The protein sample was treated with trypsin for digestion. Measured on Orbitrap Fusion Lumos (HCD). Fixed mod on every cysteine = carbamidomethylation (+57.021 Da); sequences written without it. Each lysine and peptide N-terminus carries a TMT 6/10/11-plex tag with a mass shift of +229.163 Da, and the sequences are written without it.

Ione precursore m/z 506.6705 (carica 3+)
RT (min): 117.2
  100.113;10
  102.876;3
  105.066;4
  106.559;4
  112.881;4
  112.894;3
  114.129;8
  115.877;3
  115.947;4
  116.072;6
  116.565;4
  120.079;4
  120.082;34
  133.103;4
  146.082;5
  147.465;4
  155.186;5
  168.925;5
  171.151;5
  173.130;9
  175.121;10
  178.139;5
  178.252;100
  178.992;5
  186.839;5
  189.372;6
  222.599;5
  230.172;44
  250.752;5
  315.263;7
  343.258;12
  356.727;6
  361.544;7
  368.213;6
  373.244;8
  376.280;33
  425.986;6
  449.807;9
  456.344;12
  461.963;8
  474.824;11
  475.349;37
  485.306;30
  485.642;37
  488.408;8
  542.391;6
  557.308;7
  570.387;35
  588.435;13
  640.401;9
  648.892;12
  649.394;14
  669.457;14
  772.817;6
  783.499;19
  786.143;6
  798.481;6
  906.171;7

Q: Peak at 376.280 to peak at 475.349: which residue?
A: The two peaks differ by 99.069; this matches valine (V), residue mass 99.068.

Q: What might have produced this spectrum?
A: LLNVNFLVK
Estimated confidence: firm, 99%

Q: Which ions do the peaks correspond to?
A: 230.172: intact tag | 475.349: y2 | 570.387: b3 | 120.082: F immonium | 376.280: y1 | 783.499: b5 | 669.457: b4 | 588.435: y3 | 456.344: b2 | 343.258: b1 | 315.263: a1 | 542.391: a3

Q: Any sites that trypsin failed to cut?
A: None.

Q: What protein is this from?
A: PF13835 domain protein (Dhaf_0669, B8FVU8), residues 20 to 28.

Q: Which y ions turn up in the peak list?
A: y1, y2 and y3.